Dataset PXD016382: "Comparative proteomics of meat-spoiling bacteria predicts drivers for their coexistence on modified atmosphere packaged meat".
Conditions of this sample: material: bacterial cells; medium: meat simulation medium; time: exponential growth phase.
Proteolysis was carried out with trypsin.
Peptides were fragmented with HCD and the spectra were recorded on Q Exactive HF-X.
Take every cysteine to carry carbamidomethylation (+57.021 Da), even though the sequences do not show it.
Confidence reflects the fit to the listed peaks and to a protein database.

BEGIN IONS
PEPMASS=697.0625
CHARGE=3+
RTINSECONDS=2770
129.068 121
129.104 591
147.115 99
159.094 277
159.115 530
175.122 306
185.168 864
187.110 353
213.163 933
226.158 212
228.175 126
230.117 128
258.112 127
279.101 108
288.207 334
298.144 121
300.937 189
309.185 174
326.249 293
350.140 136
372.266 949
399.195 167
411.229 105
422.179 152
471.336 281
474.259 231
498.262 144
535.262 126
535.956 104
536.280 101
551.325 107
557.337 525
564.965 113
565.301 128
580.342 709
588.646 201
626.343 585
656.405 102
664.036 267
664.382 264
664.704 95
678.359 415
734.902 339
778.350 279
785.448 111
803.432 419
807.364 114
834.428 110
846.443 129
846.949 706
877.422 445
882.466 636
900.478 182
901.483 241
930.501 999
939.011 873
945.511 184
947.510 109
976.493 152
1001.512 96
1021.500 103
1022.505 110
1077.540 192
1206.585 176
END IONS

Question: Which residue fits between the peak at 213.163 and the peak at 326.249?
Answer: The spacing of 113.086 matches leucine or isoleucine (L/I), whose residue mass is 113.084.

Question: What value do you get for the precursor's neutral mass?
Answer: With 1.00728 as the proton mass, (m/z − 1.00728) × 3 = 2088.166 Da.

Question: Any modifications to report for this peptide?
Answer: Yes. Modification list: deamidation on N11.

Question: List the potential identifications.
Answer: VLLASHLGRPN(+0.98)GEVVEELR (secure)

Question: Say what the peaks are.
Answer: {"175.122": "y1", "185.168": "a2", "213.163": "b2", "288.207": "y2", "326.249": "b3", "580.342": "b11^2", "588.646": "y16^3", "626.343": "y17^3", "664.036": "y18^3", "678.359": "y12^2", "734.902": "y13^2", "803.432": "y14^2", "846.949": "y15^2", "882.466": "y16^2", "901.483": "b17^2", "930.501": "y8", "939.011": "y17^2"}